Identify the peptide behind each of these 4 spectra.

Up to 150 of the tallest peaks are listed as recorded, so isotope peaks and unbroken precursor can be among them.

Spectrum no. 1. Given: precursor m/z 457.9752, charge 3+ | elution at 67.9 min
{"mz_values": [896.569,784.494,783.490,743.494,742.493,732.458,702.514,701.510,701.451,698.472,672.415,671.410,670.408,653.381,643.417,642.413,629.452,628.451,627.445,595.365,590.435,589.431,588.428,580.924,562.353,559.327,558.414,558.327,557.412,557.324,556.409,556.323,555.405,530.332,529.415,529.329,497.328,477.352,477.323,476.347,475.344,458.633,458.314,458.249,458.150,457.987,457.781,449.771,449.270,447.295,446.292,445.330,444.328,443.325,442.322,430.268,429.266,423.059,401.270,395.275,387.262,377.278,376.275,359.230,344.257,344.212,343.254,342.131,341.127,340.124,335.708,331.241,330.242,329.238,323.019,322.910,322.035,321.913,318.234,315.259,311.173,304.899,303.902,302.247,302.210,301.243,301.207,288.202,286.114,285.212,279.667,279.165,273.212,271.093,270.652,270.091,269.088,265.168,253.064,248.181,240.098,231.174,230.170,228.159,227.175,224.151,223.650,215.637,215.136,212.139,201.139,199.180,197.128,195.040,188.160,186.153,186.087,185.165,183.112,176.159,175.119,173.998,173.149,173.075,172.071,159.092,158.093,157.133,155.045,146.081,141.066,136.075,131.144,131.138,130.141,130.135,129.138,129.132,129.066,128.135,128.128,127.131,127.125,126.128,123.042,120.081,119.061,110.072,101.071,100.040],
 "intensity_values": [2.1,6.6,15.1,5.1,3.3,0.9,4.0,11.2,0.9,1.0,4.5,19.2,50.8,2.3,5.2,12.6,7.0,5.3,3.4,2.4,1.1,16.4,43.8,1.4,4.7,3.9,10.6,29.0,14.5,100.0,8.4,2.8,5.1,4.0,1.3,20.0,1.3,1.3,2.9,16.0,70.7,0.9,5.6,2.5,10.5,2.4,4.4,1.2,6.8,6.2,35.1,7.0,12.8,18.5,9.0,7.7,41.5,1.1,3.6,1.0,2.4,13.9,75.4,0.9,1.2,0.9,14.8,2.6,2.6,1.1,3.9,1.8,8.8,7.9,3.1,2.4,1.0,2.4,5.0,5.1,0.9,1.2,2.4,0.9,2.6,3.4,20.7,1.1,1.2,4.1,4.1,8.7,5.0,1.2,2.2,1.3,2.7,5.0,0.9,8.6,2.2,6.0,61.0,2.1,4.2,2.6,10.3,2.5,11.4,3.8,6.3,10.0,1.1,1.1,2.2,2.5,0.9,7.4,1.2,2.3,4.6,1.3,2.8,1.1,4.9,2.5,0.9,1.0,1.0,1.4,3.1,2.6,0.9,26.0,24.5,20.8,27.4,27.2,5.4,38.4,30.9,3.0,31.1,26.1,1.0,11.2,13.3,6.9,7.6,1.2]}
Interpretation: [TMT6plex]-AQQLLLVK[TMT6plex] as its M+1 isotope 99%
Interpreted peaks:
557.324	b3
376.275	y1
475.344	y2
230.170	tag ion
670.408	b4
588.428	y3
429.266	b2
128.135	tag reporter
127.125	tag reporter
128.128	tag reporter
558.327	b3 M+1
129.138	tag reporter
129.132	tag reporter
126.128	tag reporter
131.138	tag reporter
130.141	tag reporter
130.135	tag reporter
301.207	b1
529.329	a3
671.410	b4 M+1
589.431	y3 M+1
476.347	y2 M+1
783.490	b5
377.278	y1 M+1
642.413	a4
701.510	y4
199.180	int(LL-CO)
430.268	b2 M+1
101.071	imm(Q)
784.494	b5 M+1
231.174	tag ion M+1
643.417	a4 M+1
273.212	a1
672.415	b4 M+2
227.175	int(LL)
530.332	a3 M+1
702.514	y4 M+1
559.327	b3 M+2
401.270	a2
127.131	tag reporter
302.210	b1 M+1
653.381	b4-NH3
896.569	b6
477.352	y2 M+2
590.435	y3 M+2
131.144	tag reporter

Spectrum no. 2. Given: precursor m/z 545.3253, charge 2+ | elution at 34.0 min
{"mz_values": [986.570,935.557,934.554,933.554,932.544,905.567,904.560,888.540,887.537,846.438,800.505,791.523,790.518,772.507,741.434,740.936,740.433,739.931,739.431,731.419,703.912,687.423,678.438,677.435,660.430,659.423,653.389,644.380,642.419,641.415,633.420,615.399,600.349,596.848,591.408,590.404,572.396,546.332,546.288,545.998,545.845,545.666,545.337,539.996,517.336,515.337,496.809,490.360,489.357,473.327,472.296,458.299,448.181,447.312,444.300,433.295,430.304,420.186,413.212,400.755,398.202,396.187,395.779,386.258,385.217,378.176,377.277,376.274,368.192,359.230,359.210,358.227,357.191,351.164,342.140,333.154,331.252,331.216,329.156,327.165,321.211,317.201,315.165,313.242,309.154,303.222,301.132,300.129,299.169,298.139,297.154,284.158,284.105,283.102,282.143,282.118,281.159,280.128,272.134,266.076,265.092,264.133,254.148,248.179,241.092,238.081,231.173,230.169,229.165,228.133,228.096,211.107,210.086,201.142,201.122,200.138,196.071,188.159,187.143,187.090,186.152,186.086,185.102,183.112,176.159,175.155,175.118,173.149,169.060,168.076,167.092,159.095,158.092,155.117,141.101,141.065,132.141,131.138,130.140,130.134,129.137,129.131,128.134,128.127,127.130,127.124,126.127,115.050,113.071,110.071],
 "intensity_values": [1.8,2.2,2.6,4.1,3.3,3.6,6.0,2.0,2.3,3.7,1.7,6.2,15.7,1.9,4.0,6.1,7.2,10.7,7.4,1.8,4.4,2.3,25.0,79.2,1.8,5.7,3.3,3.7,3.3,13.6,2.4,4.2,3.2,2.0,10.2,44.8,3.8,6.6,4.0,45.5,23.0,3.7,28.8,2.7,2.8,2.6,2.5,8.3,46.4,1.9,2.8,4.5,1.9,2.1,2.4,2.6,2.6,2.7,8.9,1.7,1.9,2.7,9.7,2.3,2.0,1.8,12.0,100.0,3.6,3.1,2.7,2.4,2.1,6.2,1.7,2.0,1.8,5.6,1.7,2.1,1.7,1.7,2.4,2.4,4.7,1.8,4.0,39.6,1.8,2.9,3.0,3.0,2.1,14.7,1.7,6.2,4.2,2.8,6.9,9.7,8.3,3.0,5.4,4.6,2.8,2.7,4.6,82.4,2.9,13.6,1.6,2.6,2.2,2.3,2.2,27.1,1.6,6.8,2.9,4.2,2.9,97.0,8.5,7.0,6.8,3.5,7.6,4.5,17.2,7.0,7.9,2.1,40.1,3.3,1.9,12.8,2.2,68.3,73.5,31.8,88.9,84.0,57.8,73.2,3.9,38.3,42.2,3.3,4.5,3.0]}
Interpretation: NANLSTIK[TMT6plex] 99%
Interpreted peaks:
376.274	y1
186.086	b2
129.137	tag reporter
129.131	tag reporter
230.169	tag ion
677.435	y4
130.140	tag reporter
128.127	tag reporter
131.138	tag reporter
128.134	tag reporter
489.357	y2
590.404	y3
126.127	tag reporter
158.092	a2
300.129	b3
127.124	tag reporter
130.134	tag reporter
200.138	int(NL-CO)
678.438	y4 M+1
169.060	b2-NH3
790.518	y5
283.102	b3-NH3
228.133	int(NL)
377.277	y1 M+1
591.408	y3 M+1
413.212	b4
490.360	y2 M+1
168.076	b2-H2O
183.112	int(LS-H2O)
272.134	a3
791.523	y5 M+1
282.118	b3-H2O
904.560	y6
659.423	y4-H2O
231.173	tag ion M+1
187.090	b2 M+1
301.132	b3 M+1
127.130	tag reporter
572.396	y3-H2O
905.567	y6 M+1
297.154	int(NLS-H2O)
396.187	b4-NH3
315.165	int(NLS)
887.537	y6-NH3
201.142	int(NL-CO) M+1
132.141	tag reporter M+1
201.122	int(LS)
159.095	a2 M+1
284.105	b3-NH3 M+1
385.217	a4
888.540	y6-NH3 M+1
772.507	y5-H2O
299.169	int(ANL)
660.430	y4-H2O M+1

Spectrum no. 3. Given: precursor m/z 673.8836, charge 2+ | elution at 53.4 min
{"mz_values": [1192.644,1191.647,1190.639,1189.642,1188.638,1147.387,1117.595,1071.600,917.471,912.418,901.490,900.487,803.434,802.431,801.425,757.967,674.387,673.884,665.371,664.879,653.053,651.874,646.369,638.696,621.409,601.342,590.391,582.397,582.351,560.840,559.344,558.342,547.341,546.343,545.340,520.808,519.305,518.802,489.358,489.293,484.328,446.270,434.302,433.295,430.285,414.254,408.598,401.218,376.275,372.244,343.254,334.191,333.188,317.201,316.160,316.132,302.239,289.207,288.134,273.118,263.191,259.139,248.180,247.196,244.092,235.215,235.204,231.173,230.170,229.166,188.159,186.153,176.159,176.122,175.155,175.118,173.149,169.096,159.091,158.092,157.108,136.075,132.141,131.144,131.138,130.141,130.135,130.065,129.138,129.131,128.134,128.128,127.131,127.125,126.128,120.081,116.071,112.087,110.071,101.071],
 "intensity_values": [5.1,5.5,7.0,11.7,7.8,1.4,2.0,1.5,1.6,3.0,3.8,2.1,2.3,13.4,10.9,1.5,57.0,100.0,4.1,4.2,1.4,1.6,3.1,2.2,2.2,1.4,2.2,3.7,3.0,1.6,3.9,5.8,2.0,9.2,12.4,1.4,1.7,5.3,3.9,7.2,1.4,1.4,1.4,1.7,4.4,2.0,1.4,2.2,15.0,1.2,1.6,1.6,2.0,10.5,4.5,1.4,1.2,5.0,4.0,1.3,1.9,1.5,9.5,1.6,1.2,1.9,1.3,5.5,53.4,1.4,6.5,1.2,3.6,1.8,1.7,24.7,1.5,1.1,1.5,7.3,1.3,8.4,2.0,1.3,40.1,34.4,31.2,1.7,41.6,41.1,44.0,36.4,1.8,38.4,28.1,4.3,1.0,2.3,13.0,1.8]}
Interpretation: [TMT6plex]-SIQQDVLGTR as its M+1 isotope 99%
Interpreted peaks:
230.170	tag ion
128.134	tag reporter
129.138	tag reporter
129.131	tag reporter
131.138	tag reporter
127.125	tag reporter
128.128	tag reporter
130.141	tag reporter
130.135	tag reporter
126.128	tag reporter
175.118	y1
802.431	b5 M+1
545.340	y5
801.425	b5
317.201	b1
546.343	y5 M+1
158.092	y1-NH3
558.342	b3
231.173	tag ion M+1
289.207	a1
316.160	y3-NH3
430.285	b2
559.344	b3 M+1
901.490	b6 M+1
803.434	b5 M+2
112.087	imm(R-NH3)
900.487	b6
333.188	y3
132.141	tag reporter M+1
101.071	imm(Q)
176.122	y1 M+1
127.131	tag reporter
259.139	y2-NH3
446.270	y4
131.144	tag reporter
157.108	y1-H2O

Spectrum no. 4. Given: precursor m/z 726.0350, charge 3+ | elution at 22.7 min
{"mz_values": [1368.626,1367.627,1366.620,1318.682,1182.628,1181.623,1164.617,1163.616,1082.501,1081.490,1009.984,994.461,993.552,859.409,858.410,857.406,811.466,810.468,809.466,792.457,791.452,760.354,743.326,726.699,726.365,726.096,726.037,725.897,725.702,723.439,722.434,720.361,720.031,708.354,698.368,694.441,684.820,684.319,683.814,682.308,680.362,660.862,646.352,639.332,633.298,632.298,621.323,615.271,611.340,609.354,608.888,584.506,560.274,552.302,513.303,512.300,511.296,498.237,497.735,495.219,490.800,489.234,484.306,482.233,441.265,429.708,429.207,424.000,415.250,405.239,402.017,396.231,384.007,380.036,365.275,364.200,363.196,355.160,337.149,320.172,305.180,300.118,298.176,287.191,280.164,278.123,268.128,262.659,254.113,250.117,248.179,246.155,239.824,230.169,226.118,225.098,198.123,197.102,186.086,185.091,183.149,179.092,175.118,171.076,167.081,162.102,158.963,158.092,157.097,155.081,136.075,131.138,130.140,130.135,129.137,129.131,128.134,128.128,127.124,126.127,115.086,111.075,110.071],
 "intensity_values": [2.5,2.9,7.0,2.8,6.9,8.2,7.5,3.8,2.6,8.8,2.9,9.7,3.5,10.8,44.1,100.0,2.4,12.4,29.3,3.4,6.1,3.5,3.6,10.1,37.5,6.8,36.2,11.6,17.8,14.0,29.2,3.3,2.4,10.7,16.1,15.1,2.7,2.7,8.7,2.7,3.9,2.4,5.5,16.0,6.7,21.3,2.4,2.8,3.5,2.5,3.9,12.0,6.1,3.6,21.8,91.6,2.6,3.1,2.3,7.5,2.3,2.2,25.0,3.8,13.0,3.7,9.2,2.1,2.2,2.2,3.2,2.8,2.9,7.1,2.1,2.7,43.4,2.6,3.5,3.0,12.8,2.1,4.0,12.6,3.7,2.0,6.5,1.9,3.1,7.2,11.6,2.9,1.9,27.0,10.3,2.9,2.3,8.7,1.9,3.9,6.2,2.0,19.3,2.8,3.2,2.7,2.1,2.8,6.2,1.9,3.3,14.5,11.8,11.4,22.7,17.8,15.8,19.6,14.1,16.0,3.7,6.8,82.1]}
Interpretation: [TMT6plex]-GPGAPISPSTSHPQGPDSTR as its M+1 isotope 99%
Interpreted peaks:
857.406	y8
512.300	b4
110.071	imm(H)
858.410	y8 M+1
363.196	y3
726.365	p+++ M+2
726.037	p+++ M+1
809.466	b7
722.434	b6
230.169	tag ion
484.306	a4
129.137	tag reporter
513.303	b4 M+1
632.298	y6
128.128	tag reporter
175.118	y1
725.702	p+++
129.131	tag reporter
126.127	tag reporter
128.134	tag reporter
694.441	a6
131.138	tag reporter
127.124	tag reporter
723.439	b6 M+1
441.265	b3
287.191	b1
810.468	b7 M+1
130.140	tag reporter
130.135	tag reporter
859.409	y8 M+2
226.118	int(PQ)
726.699	p+++ M+3
994.461	y9
429.207	y8++
1081.490	y10
197.102	int(SH-CO)
683.814	y13++
1181.623	b11
495.219	int(PQGPD)
1164.617	b11-H2O M+1
1366.620	y13
1182.628	b11 M+1
111.075	imm(H) M+1
633.298	y6 M+1
157.097	int(SP-CO)
791.452	b7-H2O
298.176	int(PIS)
185.091	int(SP)
1163.616	b11-H2O
280.164	int(PIS-H2O)
429.708	y8++ M+1
743.326	y7-NH3
993.552	b9
760.354	y7
792.457	b7-H2O M+1
720.361	p-NH3+++ M+1
167.081	int(SP-H2O)
498.237	y9++ M+1
225.098	int(SH)
1367.627	y13 M+1
1318.682	b12
158.092	y1-NH3
615.271	y6-NH3
684.820	y13++ M+2
364.200	y3 M+1
684.319	y13++ M+1
1082.501	y10 M+1
1368.626	y13 M+2
609.354	b5
811.466	b7 M+2
720.031	p-NH3+++
497.735	y9++
198.123	int(PQ-CO)
300.118	int(PDS)
186.086	int(QG)
155.081	int(PG)

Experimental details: Sample source (organism): Mus musculus. Recorded for this sample: material: CD4+ T cell blasts; extract: streptavidin affinity purification; mixed: p110δ-AviTag vs control pull-down, unstimulated vs TCR-stimulated. The peptides result from digestion with trypsin. MS instrument: Q Exactive Plus | fragmentation: HCD.